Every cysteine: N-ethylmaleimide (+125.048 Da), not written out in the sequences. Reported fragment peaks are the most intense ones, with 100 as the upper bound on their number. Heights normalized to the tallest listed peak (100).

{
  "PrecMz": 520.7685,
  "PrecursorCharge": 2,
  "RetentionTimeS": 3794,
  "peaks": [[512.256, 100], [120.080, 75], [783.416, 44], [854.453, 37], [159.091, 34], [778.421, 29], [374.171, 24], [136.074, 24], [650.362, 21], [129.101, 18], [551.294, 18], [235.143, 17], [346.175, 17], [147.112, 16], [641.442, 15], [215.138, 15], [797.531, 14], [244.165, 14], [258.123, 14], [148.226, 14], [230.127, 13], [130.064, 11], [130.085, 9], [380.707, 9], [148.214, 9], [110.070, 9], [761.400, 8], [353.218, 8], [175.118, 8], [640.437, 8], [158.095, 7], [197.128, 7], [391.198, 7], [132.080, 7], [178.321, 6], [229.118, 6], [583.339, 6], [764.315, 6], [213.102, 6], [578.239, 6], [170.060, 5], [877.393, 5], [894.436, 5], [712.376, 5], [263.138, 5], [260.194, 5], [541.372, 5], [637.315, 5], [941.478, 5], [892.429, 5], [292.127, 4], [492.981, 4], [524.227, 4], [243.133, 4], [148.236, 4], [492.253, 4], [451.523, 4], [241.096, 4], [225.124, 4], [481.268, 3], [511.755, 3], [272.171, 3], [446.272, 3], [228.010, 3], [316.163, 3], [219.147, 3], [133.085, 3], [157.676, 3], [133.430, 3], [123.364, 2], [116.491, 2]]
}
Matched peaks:
- y1, 147.112
- y2, 260.194
- y3, 446.272
- y4, 583.339
- y5, 712.376
- y6, 783.416
- y7, 854.453
- b2, 258.123
- b7, 894.436
- y1-18, 129.101
- y1-17, 130.085
- a2, 230.127
- precursor-18(2+), 511.755
- precursor-17(2+), 512.256
- internal-AEHW, 524.227
- Imm-H, 110.070
- Imm-W, 159.091
Suggested sequence: WAAEHWLK (prob. 0.99)
Calculated mass: 1039.5240 Da
Intensity explained: 39%
Cleavages seen: 7 of 7
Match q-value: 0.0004
Taxon: Rhodotorula toruloides
Measured neutral mass: 1039.522 Da
Residues the ladder does not order: none

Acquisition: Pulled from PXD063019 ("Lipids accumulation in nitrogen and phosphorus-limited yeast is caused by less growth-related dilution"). Species listed for the study: Yarrowia lipolytica and Rhodotorula toruloides. Conditions of this sample: strain: IFO0880; material: cells; method: label-free data-dependent acquisition, Orbitrap Fusion Lumos. For digestion, trypsin was used. Fragmentation method: HCD.